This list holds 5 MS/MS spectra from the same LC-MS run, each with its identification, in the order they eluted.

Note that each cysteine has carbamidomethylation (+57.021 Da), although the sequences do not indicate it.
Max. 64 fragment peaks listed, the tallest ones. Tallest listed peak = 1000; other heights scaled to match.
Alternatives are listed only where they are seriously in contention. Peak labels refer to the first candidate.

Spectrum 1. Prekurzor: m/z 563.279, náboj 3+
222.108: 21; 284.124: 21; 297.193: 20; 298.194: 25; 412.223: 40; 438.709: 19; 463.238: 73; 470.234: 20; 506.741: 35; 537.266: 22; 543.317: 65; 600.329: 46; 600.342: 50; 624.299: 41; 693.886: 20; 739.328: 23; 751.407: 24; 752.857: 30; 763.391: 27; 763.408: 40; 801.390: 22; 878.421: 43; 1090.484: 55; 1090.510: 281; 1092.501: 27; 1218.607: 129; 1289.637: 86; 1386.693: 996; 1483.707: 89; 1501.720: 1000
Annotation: 284.124 b3-H2O+ | 297.193 PAK internal | 543.317 y5+ | 600.329 y6+ | 624.299 PAKPDD internal | 763.391 y7+ | 878.421 y8+ | 1090.510 y10+ | 1218.607 y11+ | 1289.637 y12+ | 1386.693 y13+ | 1483.707 y14-H2O+ | 1501.720 y14+
Proposed peptides:
  SVDPAKPDDYGPAVEK - high
Calculated mass: 1686.8101 Da
Explained intensity: 84%
Bond coverage: 9 of 15
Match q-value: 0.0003
Residues whose order the peaks leave open: S1-V2, P7-D8, P12-K16

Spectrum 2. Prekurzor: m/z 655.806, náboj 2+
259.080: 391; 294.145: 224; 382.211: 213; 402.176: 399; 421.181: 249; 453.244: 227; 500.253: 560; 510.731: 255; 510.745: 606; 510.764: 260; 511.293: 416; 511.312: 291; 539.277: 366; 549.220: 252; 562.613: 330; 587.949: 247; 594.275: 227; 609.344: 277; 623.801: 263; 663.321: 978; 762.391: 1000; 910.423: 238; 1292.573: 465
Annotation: 402.176 b3+ | 500.253 y4+ | 510.731 y8-NH3++ | 549.220 b4+ | 623.801 precursor-CH4SO++ | 663.321 y5+ | 762.391 y6+
Proposed peptides:
  SWQM(+15.99)VYNNPR - fairly high
Calculated mass: 1309.5874 Da
Explained intensity: 42%
Bond coverage: 4 of 9
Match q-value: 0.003
Residues whose order the peaks leave open: S1-Q3, N7-R10

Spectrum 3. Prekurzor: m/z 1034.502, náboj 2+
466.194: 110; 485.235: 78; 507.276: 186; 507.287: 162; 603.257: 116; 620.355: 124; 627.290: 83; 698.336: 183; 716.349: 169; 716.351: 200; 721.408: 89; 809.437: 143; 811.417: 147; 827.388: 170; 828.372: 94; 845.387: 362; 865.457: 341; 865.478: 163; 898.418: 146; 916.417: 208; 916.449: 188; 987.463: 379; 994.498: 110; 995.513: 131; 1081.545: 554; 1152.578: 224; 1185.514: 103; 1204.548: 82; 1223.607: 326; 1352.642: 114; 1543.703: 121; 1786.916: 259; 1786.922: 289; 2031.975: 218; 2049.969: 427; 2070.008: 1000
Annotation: 507.276 y5+ | 603.257 b6+ | 620.355 y6+ | 698.336 b7-H2O+ | 716.349 b7+ | 721.408 y7+ | 827.388 b8-H2O+ | 845.387 b8+ | 865.457 y9+ | 898.418 b9-H2O+ | 916.417 b9+ | 987.463 b10+ | 994.498 y10+ | 1081.545 y11+ | 1152.578 y12+ | 1185.514 b12-H2O+ | 1223.607 y13+ | 1352.642 y14+ | 1543.703 b16-H2O+
Proposed peptides:
  TATEAELEAASEGSTLSTATK - high
Calculated mass: 2066.9855 Da
Explained intensity: 52%
Bond coverage: 10 of 20
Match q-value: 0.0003
Residues whose order the peaks leave open: T1-E6, G13-S14, S17-K21

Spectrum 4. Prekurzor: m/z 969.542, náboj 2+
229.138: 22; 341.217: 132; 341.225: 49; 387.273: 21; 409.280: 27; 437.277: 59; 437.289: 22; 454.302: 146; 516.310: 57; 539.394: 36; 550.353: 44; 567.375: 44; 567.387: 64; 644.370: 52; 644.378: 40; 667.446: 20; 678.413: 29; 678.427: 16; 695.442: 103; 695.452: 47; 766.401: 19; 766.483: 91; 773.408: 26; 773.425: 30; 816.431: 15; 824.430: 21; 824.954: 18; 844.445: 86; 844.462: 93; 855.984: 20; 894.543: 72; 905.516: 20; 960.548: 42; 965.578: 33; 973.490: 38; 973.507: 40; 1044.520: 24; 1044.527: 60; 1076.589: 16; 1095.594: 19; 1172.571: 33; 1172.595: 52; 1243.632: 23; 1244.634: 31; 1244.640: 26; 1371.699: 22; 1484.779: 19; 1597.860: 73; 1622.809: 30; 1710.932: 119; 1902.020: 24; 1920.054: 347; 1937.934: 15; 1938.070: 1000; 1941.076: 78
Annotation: 341.217 b3+ | 387.273 y3+ | 437.277 b4-NH3+ | 454.302 b4+ | 516.310 y4+ | 539.394 a5+ | 550.353 b5-NH3+ | 567.387 b5+ | 644.370 y5+ | 667.446 a6+ | 678.413 b6-NH3+ | 695.442 b6+ | 766.483 b7+ | 773.408 y6+ | 844.445 y7+ | 855.984 y15++ | 894.543 b8+ | 905.516 y16++ | 960.548 precursor-H2O++ | 965.578 b9+ | 973.490 y8+ | 1044.527 y9+ | 1076.589 b10-H2O+ | 1172.595 y10+ | 1243.632 y11+ | 1244.634 y11+ iso1 | 1244.640 y11+ iso1 | 1371.699 y12+ | 1484.779 y13+ | 1597.860 y14+ | 1710.932 y15+ | 1938.070 precursor+
Proposed peptides:
  QVILLQAQAEAEQELVR - high
Calculated mass: 1937.0582 Da
Explained intensity: 71%
Bond coverage: 14 of 16
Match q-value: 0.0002
Residues whose order the peaks leave open: L15-R17

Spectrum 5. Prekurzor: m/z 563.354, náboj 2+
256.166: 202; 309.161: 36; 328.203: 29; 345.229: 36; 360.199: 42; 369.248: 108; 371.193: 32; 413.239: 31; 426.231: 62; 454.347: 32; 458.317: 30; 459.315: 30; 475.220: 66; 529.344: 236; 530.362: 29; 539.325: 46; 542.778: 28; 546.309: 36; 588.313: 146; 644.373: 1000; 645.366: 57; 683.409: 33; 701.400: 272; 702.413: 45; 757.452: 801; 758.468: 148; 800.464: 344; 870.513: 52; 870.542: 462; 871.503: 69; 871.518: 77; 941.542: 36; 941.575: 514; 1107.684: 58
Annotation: 256.166 b3+ | 328.203 y3-NH3+ | 345.229 y3+ | 369.248 b4+ | 413.239 ALID internal | 458.317 y4+ | 529.344 y5+ | 644.373 y6+ | 757.452 y7+ | 870.542 y8+ | 941.575 y9+
Proposed peptides:
  ALALIDALVAR - high
Calculated mass: 1124.6917 Da
Explained intensity: 66%
Bond coverage: 7 of 10
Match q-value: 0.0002
Residues whose order the peaks leave open: A1-L2, V9-R11

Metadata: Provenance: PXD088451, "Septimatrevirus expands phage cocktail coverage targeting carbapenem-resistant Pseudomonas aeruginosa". Septimatrevirus and Pbunavirus phages were isolated and characterized for host range against carbapenem-resistant Pseudomonas aeruginosa, cytotoxicity and cocktail stability. Proteomics was used to characterize a purified phage preparation (virion proteins); a single run is deposited. The peptides come from proteins digested with trypsin. MS/MS acquired on timsTOF HT.